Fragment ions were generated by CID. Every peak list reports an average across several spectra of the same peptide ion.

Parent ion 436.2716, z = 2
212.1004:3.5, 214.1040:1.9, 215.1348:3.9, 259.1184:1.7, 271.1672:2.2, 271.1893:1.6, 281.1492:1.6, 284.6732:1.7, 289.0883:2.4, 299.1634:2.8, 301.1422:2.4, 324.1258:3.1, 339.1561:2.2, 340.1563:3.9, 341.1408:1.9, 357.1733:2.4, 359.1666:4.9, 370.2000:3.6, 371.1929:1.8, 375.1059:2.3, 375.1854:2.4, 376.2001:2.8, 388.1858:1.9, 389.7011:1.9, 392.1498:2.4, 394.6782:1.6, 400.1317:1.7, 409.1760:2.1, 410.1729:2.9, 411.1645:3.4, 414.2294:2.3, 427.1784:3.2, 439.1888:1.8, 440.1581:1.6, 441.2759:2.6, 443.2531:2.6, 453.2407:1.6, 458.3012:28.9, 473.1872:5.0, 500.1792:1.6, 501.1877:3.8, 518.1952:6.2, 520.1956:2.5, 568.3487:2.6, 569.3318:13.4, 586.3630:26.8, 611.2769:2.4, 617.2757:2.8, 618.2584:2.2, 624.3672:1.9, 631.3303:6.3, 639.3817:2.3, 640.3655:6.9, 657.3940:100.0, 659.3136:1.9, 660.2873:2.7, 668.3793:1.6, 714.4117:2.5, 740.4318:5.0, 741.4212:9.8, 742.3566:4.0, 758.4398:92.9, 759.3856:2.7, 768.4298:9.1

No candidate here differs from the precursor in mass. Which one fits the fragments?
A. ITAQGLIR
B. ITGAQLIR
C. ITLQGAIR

A fits best. b and y ions with a match: 6 for A, 3 for B and 3 for C.

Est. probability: 0.99
Marked peaks: 215.1348 b2; 299.1634 internal QGL; 301.1422 internal TAQ; 370.2000 internal AQGL; 414.2294 b4; 441.2759 y4-NH3; 453.2407 b5-H2O; 458.3012 y4; 569.3318 y5-NH3; 586.3630 y5; 640.3655 y6-NH3; 657.3940 y6; 740.4318 y7-H2O; 741.4212 y7-NH3; 758.4398 y7